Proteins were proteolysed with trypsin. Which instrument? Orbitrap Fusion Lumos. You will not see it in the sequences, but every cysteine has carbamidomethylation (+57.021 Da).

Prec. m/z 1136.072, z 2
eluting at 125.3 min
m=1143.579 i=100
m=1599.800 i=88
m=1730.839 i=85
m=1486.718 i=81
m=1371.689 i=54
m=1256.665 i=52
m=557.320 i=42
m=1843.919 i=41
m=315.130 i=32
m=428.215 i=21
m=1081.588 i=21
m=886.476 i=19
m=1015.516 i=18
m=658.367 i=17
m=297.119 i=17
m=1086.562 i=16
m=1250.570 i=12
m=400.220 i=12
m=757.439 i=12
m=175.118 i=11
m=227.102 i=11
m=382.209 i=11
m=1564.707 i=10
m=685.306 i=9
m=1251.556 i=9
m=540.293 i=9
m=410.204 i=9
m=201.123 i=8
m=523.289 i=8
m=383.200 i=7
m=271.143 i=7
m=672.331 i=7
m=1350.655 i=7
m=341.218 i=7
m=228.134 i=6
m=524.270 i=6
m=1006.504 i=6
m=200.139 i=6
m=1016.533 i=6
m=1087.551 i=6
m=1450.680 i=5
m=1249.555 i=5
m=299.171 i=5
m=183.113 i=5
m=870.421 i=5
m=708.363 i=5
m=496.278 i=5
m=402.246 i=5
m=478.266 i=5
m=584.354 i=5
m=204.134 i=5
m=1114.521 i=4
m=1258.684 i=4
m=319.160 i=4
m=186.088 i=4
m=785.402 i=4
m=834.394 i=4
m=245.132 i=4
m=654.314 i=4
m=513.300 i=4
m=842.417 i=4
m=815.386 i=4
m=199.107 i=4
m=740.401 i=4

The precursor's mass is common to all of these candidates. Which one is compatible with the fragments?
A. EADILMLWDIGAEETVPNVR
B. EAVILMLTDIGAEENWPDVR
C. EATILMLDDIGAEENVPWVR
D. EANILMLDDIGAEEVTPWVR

Answer: D
Tally of matched b and y ions: 2 for A, 2 for B, 2 for C and 17 for D.

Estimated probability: 99%
Peak annotations:
175.118 y1 +R
557.320 y4 +PWV
658.367 y5 +T
757.439 y6 +V
886.476 y7 +E
1015.516 y8 +E
1086.562 y9 +A
1143.579 y10 +G
1256.665 y11 +I
1371.689 y12 +D
1486.718 y13 +D
1599.800 y14 +L
1730.839 y15 +M
1843.919 y16 +L
315.130 b3 +EAN
428.215 b4 +I
672.331 b6 +LM
540.293 y4-NH3
740.401 y6-NH3
297.119 b3-H2O
410.204 b4-H2O
523.289 b5-H2O
524.270 b5-NH3
400.220 a4
183.113 int. VT-H2O
186.088 int. AN
199.107 int. TP
200.139 int. NI-CO
201.123 int. VT
228.134 int. NI
245.132 int. LM
299.171 int. ANI
341.218 int. NIL